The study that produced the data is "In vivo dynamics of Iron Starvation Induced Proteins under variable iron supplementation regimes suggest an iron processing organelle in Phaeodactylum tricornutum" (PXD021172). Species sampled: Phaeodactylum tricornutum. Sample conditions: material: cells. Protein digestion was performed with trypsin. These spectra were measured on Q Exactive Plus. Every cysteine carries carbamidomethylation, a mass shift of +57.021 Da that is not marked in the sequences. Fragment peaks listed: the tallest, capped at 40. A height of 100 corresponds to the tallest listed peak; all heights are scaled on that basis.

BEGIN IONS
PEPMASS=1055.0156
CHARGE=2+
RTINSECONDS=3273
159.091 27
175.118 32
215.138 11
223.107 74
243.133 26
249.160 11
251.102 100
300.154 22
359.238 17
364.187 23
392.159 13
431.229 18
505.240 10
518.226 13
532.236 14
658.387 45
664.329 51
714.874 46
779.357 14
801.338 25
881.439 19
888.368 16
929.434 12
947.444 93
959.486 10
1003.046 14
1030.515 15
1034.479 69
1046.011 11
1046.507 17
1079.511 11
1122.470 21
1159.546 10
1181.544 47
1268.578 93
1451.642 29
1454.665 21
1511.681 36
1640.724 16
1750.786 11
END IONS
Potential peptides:
1. FAEFADRIEAGEDAVEIAR (confidence 0.90)
Modified residues: none | Calculated mass: 2108.0174 Da | Mass error: -0.4 ppm | Explained intensity: 25% | From protein: GLNA, glutamine synthase (GLNA, B7G6Q6) | Species: Phaeodactylum tricornutum | Observed mass: 2108.017 Da | Residues whose order the peaks leave open: F1-E3, F4-D6, R7-I8, G11-D13, A14-E16, I17-A18
Peaks accounted for:
mz,ion
175.118,y1
300.154,int. AVE
359.238,y3
658.387,y6
714.874,y13^2
881.439,y16^2
959.486,y9
1030.515,y10
1046.011,p-H2O^2
1046.507,p-NH3^2
1079.511,b9
1159.546,y11
1451.642,b13
1750.786,b16